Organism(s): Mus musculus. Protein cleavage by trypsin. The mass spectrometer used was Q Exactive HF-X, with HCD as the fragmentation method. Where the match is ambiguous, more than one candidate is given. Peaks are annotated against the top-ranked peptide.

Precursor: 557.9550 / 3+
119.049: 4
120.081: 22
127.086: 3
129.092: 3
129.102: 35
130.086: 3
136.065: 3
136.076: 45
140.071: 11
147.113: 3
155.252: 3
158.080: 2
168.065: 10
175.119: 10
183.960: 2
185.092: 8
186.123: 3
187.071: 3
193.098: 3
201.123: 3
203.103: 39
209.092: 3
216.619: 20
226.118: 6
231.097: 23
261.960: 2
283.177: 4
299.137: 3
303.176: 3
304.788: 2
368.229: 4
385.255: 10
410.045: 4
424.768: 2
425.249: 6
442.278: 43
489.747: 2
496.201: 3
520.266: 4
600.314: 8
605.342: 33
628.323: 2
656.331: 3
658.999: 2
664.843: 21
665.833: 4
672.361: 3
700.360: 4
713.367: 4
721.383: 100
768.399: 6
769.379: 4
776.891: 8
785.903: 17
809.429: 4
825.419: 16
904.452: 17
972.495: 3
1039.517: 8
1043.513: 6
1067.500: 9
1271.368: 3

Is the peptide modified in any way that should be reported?
No, none.

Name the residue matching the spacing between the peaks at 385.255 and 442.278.
A gap of 57.023 fits glycine (G), residue mass 57.021.

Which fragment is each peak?
175.119 is y1 +R | 385.255 is y3 +PL | 442.278 is y4 +G | 605.342 is y5 +Y | 303.176 is y5^2+ | 768.399 is y6 +Y | 825.419 is y7 +G | 972.495 is y8 +F | 600.314 is y10^2+ +RA | 664.843 is y11^2+ +E | 721.383 is y12^2+ +L | 785.903 is y13^2+ +E | 231.097 is b2 +TE | 700.360 is b6 | 904.452 is b8 +FG | 1067.500 is b9 +Y | 368.229 is y3-17 | 425.249 is y4-17 | 656.331 is y11-17^2+ | 776.891 is y13-18^2+ | 203.103 is a2 | 1039.517 is a9 | 120.081 is immonium F | 136.076 is immonium Y

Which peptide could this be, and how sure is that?
TELERAFGYYGPLR
P(correct): 99%
Other candidates: none

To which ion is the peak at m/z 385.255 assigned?
For m/z 385.255, the assignment is y3: the last 3 residues (PLR), charge 1+.